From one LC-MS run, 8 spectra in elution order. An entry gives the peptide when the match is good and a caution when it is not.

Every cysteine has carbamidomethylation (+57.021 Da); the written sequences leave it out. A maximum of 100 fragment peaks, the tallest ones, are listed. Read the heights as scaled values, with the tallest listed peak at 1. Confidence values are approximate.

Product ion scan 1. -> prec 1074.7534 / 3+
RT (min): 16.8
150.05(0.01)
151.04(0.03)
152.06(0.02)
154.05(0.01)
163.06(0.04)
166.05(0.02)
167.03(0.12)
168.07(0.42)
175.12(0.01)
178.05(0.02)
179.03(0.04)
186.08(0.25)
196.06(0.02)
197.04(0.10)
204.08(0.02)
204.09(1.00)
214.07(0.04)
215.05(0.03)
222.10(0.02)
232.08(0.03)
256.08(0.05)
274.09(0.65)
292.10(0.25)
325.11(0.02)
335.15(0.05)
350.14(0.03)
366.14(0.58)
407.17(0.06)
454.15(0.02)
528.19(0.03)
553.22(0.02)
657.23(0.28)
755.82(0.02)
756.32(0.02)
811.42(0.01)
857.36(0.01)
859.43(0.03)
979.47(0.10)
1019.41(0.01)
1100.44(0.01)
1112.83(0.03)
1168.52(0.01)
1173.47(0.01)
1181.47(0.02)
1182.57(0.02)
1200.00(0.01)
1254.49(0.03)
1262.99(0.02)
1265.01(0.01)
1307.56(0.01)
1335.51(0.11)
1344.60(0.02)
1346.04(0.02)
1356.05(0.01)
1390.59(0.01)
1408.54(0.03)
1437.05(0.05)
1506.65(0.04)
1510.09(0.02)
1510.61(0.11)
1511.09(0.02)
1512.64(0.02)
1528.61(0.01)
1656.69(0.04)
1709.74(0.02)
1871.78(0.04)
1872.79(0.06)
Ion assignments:
HexNAc-2H2O oxonium 168.07
y1 175.12
HexNAc-H2O oxonium 186.08
HexNAc oxonium 204.09
y2 335.15
HexHexNAc oxonium 366.14
Hex2HexNAc oxonium 528.19
Y1 2+ 755.82
Y1 2+ iso1 756.32
Y2 2+ 857.36
Y4 2+ 1019.41
Y5 2+ 1100.44
Y0 1307.56
Y1 1510.61
Y1+Fuc 1656.69
Sequence: SNSSMHITDCR, glycosylated (about 1915 Da of glycan, composition uncertain)
ID confidence: good, 90%
Alternative assignments: none close

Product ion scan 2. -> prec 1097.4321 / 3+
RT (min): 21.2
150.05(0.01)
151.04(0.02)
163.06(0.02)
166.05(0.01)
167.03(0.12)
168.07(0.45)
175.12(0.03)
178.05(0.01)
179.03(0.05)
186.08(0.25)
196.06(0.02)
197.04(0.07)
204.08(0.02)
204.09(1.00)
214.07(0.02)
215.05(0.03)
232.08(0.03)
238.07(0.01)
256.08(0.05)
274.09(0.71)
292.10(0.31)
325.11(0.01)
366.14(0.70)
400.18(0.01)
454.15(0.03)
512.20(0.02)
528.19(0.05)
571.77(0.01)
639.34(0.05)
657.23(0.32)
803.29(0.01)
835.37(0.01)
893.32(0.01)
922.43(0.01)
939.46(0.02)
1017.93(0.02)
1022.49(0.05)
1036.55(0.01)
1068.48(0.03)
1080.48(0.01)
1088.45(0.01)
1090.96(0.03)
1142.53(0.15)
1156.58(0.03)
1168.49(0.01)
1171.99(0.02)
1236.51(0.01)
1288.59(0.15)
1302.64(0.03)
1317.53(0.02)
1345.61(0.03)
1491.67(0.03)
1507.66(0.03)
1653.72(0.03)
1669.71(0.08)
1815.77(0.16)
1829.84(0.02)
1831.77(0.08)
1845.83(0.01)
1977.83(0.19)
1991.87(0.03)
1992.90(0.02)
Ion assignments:
HexNAc-2H2O oxonium 168.07
y1 175.12
HexNAc-H2O oxonium 186.08
HexNAc oxonium 204.09
NeuAc-H2O oxonium 274.09
NeuAc oxonium 292.10
HexHexNAc oxonium 366.14
HexHexNAcFuc oxonium 512.20
Hex2HexNAc oxonium 528.19
Y1 2+ 571.77
y5 639.34
HexHexNAcNeuAc oxonium 657.23
Y4 2+ 835.37
Y0 939.46
Y1 1142.53
Y1+Fuc 1288.59
Y2 1345.61
Y2+Fuc 1491.67
Y3 1507.66
Y4 1669.71
Y5 1831.77
Sequence: AN[Glycan:HexNAc4Hex5Fuc1NeuAc2]DTSYIR
ID confidence: good, 90%
Alternative assignments: none close

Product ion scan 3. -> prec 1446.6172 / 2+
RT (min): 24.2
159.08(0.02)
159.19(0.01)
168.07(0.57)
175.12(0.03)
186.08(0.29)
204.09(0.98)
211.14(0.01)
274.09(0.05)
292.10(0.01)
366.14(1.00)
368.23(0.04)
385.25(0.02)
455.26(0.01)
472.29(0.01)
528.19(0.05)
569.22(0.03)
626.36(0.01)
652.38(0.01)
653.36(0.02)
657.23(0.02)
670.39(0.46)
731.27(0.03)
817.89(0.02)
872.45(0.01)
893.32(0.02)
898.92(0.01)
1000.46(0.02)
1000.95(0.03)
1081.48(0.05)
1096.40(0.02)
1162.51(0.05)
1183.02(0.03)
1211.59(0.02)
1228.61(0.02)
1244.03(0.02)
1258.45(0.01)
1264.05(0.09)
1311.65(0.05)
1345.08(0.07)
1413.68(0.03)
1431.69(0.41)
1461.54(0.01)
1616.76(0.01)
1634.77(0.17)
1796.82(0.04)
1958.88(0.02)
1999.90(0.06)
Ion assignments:
HexNAc-2H2O oxonium 168.07
y1 175.12
HexNAc-H2O oxonium 186.08
HexNAc oxonium 204.09
internal PL 211.14
HexHexNAc oxonium 366.14
y3-NH3 368.23
y3 385.25
y4-NH3 455.26
y4 472.29
Hex2HexNAc oxonium 528.19
y6-H2O 652.38
y6-NH3 653.36
y6 670.39
Y2 2+ 817.89
y8 872.45
Y3 2+ 898.92
Y0 1228.61
Y1 1431.69
Y2 1634.77
Y3 1796.82
Y4 1958.88
Sequence: ENISDPTSPLR plus an N-glycan near 1664 Da; its composition is open
ID confidence: good, 90%
Alternative assignments: none close

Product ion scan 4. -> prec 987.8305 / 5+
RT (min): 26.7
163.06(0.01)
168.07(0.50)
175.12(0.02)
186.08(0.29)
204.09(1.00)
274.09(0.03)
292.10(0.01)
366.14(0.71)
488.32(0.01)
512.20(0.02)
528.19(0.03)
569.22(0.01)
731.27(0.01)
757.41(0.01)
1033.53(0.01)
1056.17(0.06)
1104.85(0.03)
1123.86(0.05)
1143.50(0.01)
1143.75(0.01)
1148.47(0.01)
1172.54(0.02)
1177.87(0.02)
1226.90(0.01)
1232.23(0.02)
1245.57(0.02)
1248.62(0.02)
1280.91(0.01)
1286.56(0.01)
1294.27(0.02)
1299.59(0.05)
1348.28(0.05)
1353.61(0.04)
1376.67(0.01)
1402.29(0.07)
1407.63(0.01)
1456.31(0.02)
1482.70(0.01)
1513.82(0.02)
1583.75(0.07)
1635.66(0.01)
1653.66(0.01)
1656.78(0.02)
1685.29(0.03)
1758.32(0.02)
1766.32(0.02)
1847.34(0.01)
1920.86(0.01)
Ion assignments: -
Sequence: not identified

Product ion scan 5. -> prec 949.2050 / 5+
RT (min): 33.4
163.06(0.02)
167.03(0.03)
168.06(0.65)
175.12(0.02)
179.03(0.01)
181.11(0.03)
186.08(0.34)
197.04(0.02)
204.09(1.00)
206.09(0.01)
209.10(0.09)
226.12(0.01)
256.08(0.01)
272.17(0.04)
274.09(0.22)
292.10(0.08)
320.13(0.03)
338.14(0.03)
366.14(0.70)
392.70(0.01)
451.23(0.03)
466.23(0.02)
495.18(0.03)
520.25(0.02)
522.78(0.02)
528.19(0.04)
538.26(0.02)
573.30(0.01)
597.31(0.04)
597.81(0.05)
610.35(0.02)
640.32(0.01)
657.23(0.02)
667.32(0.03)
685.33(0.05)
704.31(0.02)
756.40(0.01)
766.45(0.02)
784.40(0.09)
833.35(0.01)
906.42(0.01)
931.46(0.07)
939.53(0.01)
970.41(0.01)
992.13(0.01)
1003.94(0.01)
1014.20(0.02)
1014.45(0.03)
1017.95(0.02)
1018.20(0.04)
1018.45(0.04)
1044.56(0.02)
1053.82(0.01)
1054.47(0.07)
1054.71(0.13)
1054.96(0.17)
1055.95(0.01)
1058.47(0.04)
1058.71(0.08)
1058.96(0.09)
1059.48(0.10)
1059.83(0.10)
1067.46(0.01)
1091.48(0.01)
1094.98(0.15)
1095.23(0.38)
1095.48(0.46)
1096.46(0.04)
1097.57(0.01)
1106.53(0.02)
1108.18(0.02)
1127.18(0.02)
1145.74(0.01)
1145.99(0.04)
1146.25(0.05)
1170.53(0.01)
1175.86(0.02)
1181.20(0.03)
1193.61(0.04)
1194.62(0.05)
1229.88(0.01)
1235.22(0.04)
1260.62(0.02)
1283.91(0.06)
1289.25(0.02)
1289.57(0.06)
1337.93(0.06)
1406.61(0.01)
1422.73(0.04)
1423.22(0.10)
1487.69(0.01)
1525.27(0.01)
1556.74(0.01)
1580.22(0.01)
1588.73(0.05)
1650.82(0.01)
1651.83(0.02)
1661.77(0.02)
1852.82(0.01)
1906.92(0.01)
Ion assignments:
HexNAc-2H2O oxonium 168.06
y1 175.12
a2 181.11
HexNAc-H2O oxonium 186.08
HexNAc oxonium 204.09
b2 209.10
b4 2+ 226.12
b3-H2O 320.13
b3 338.14
HexHexNAc oxonium 366.14
b7 2+ 392.70
b4 451.23
b8 2+ 466.23
b5-H2O 520.25
b9 2+ 522.78
Hex2HexNAc oxonium 528.19
b5 538.26
b10 2+ 573.30
y6-CH4SO 640.32
b6-H2O 667.32
b6 685.33
y6 704.31
a7 756.40
b7 784.40
y7 833.35
y8-CH4SO 906.42
b8 931.46
y8 970.41
b9 1044.56
Y1 3+ 1059.48
y10-CH4SO 1106.53
Y1+Fuc 3+ 1108.18
Y2 3+ 1127.18
y10 1170.53
Y2+Fuc 3+ 1175.86
Y3 3+ 1181.20
Y4 3+ 1235.22
b11 1260.62
Y1 2+ 1588.73
Y1+Fuc 2+ 1661.77
Sequence: HAELSFVFLTDGVTGNDSLHESAHSM[Oxidation]R, glycosylated (about 1769 Da of glycan, composition uncertain)
ID confidence: good, 90%
Alternative assignments: none close

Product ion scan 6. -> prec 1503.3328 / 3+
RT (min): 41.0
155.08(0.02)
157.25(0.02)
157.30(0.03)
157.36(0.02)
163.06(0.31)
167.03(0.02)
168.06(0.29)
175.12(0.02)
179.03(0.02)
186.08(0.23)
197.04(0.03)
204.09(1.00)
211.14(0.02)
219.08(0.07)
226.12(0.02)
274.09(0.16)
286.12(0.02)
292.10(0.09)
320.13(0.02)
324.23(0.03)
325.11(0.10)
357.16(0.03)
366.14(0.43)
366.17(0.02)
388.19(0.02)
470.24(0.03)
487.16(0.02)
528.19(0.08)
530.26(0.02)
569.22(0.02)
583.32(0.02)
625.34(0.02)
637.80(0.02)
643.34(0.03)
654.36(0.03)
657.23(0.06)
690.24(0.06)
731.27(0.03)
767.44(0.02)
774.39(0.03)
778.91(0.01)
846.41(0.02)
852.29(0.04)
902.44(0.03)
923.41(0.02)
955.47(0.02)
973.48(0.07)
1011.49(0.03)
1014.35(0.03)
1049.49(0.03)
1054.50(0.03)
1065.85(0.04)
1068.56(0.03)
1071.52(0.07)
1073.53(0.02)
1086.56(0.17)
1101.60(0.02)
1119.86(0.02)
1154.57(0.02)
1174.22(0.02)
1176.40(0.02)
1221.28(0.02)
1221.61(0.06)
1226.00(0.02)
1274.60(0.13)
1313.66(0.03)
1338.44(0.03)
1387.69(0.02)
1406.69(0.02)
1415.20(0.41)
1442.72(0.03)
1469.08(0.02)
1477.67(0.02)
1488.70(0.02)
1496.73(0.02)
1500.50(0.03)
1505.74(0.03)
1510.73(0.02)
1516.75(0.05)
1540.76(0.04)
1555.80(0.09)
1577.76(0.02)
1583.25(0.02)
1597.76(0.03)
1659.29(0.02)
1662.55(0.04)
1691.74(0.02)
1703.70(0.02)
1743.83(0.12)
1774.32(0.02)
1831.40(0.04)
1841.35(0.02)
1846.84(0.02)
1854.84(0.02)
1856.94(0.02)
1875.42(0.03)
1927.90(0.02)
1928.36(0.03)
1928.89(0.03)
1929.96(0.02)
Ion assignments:
b2-CH4SO 155.08
HexNAc-2H2O oxonium 168.06
HexNAc-H2O oxonium 186.08
HexNAc oxonium 204.09
internal PL 211.14
b2 219.08
internal PQ 226.12
NeuAc-H2O oxonium 274.09
internal PMG 286.12
NeuAc oxonium 292.10
b3 320.13
internal PLL 324.23
internal PMQ 357.16
HexHexNAc oxonium 366.14
internal PMGAL 470.24
Hex2HexNAc oxonium 528.19
b5 530.26
internal PLLMQ 583.32
b6-H2O 625.34
b6 643.34
internal PLLMQA 654.36
HexHexNAcNeuAc oxonium 657.23
b7 774.39
y8 846.41
b8 902.44
b9-H2O 955.47
b9 973.48
Y2 3+ 1011.49
y10-NH3 1054.50
b10-H2O 1068.56
y10 1071.52
b10 1086.56
Y0 2+ 1313.66
Y1 2+ 1415.20
b14 1442.72
Y2 2+ 1516.75
y15 1540.76
b15 1555.80
Y3 2+ 1597.76
Sequence: M[Oxidation]ATPLLMQALPMGALPQGPMQNATK carrying about 1882 Da of N-glycan of unsettled composition
ID confidence: good, 90%
Alternative assignments: none close

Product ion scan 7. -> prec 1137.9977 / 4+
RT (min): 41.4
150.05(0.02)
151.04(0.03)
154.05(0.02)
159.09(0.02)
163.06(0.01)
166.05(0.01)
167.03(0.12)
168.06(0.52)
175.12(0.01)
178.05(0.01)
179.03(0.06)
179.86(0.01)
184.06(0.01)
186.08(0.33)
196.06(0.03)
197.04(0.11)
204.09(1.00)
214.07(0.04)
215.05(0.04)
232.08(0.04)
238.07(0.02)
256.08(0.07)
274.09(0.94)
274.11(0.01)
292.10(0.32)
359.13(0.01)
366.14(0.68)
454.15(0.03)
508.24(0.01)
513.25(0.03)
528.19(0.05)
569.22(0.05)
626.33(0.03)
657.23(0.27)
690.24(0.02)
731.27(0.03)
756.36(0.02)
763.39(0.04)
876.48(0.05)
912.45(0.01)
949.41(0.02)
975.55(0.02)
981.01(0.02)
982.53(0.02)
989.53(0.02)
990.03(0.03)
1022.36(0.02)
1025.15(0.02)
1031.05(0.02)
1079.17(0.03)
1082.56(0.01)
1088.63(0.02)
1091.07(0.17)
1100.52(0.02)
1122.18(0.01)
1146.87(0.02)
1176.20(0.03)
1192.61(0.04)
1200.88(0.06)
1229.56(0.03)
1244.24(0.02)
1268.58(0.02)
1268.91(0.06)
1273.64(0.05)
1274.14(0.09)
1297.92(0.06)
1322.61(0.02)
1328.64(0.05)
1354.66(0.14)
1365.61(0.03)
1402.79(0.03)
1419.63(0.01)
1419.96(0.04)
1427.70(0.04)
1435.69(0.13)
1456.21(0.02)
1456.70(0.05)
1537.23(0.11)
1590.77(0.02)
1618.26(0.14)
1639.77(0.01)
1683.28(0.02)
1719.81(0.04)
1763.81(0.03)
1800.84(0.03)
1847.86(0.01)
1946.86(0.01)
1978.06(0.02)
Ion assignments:
HexNAc-2H2O oxonium 168.06
y1 175.12
HexNAc-H2O oxonium 186.08
HexNAc oxonium 204.09
NeuAc-H2O oxonium 274.09
NeuAc oxonium 292.10
HexHexNAc oxonium 366.14
y4 513.25
Hex2HexNAc oxonium 528.19
y5 626.33
HexHexNAcNeuAc oxonium 657.23
y6 763.39
y7 876.48
y8 975.55
Y0 2+ 989.53
Y0 2+ iso1 990.03
y9 1088.63
Y1 2+ 1091.07
Y2 2+ 1192.61
Y3 2+ 1273.64
Y3 2+ iso1 1274.14
Y4 2+ 1354.66
y12 1402.79
Y5 2+ 1435.69
Y0 1978.06
Sequence: NSFN[Glycan:HexNAc5Hex6NeuAc2]ISNLLVLHLSHNR isolated at M+1
ID confidence: good, 90%
Alternative assignments: none close

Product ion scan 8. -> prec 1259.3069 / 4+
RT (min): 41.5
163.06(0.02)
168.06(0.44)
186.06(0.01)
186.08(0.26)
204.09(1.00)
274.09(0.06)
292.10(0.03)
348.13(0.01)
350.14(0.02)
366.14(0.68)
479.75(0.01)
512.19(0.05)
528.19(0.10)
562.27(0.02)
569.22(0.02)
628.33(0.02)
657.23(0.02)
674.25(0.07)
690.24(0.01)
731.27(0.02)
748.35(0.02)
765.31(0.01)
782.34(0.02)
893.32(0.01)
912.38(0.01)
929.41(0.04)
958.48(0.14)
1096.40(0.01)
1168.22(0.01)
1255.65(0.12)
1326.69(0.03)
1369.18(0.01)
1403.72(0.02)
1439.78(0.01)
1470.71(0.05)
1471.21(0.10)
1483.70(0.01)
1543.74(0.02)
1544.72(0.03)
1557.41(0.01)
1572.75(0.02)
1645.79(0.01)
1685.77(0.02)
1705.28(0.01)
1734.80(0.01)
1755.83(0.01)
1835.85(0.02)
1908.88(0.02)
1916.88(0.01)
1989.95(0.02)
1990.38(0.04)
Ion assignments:
HexNAc-2H2O oxonium 168.06
HexNAc-H2O oxonium 186.08
HexNAc oxonium 204.09
HexHexNAc oxonium 366.14
y8 2+ 479.75
HexHexNAcFuc oxonium 512.19
Hex2HexNAc oxonium 528.19
y5 562.27
y11 2+ 628.33
y6 748.35
b7-NH3 765.31
b7 782.34
b8-NH3 912.38
b8 929.41
y8 958.48
y11 1255.65
y12 1326.69
Y0 2+ 1369.18
y13 1439.78
Y1 2+ 1470.71
Y1 2+ iso1 1471.21
Y1+Fuc 2+ 1543.74
Sequence: NPNNDQVFPNGTLAPSIPIWGGSWR with an N-glycan of about 2296 Da, composition not settled, taking the precursor as the M+1 isotope peak
ID confidence: good, 90%
Alternative assignments: none close

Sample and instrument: Proteins were subjected to digestion with trypsin. The peptide ions were fragmented by HCD.